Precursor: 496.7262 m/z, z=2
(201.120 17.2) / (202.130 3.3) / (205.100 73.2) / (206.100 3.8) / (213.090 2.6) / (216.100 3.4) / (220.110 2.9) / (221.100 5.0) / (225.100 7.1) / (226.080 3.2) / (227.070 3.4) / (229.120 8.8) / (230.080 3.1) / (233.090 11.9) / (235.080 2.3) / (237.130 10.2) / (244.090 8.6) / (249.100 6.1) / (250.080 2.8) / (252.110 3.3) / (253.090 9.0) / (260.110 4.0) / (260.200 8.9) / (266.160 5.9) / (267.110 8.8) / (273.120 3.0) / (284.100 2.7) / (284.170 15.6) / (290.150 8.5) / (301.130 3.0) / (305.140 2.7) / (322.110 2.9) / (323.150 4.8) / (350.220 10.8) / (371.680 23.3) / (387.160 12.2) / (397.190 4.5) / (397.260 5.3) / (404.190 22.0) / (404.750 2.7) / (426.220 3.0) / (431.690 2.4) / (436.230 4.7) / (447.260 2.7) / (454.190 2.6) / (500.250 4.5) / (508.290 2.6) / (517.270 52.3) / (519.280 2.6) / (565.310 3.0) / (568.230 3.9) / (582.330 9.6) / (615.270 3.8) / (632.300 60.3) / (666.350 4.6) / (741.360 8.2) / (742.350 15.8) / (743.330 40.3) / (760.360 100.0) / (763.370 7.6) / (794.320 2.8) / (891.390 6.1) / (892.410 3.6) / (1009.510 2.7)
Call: TMQDLNDR
P(correct): 99%
Elemental formula: C38H65N13O16S
Precursor error: -1.5 ppm
Matched intensity: 63%
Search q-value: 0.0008
From protein: Keratin, type I cytoskeletal 18 (Krt18, Q5BJY9)
Taxon: Rattus norvegicus
Neutral mass: 991.438 Da
Order not shown by the fragments: D7-R8
Fragment assignments:
205.100  a2
229.120  int(DL)
273.120  y2-NH3
290.150  y2
371.680  y6-H2O 2+
387.160  y3-NH3
404.190  y3
500.250  y4-NH3
517.270  y4
615.270  y5-NH3
632.300  y5
742.350  y6-H2O
743.330  y6-NH3
760.360  y6
891.390  y7

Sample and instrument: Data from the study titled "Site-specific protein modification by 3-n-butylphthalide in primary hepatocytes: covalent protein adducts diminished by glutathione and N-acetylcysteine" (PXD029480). Biological source: Rattus norvegicus. Proteins were proteolysed with trypsin. Note that the instrument was Q Exactive HF-X.